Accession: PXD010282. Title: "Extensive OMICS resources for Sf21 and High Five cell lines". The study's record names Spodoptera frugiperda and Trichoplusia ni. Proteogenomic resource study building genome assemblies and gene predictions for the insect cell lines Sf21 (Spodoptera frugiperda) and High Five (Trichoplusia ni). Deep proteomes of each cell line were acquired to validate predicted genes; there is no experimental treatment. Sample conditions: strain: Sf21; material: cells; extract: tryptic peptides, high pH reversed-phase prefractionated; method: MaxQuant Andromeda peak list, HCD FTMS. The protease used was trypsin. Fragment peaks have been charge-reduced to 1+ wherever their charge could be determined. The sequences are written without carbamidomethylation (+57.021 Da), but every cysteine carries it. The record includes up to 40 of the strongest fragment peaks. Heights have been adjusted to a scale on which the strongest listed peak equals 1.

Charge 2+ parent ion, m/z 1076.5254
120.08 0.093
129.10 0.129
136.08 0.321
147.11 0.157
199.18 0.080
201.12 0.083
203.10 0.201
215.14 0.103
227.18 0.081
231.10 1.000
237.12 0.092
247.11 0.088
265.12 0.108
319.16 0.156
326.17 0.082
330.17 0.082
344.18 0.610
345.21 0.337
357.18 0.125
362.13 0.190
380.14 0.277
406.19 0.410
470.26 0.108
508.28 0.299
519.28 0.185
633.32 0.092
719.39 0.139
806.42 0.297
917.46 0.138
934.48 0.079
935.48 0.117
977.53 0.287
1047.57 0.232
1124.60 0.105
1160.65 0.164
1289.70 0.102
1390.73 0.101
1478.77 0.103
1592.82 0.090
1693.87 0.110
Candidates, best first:
1. YTDLTSFEAFPTSAIYPTK (confidence 0.90)
Molecular formula: C101H146N20O32; Monoisotopic mass: 2151.0412 Da; Measured neutral mass: 2151.036 Da; Residues the ladder does not order: Y1-T2, L4-A9, P11-I15, P17-T18
Identified fragments:
mz,ion
345.21,y3
136.08,imm(Y)
508.28,y4
977.53,y9
380.14,b3
362.13,b3-H2O
147.11,y1
129.10,y1-H2O
357.18,int. PTSA
470.26,int. PTSAI
265.12,b2
1124.60,y10
120.08,imm(F)
237.12,a2
633.32,int. PTSAIY
247.11,b2-H2O
330.17,int. TDL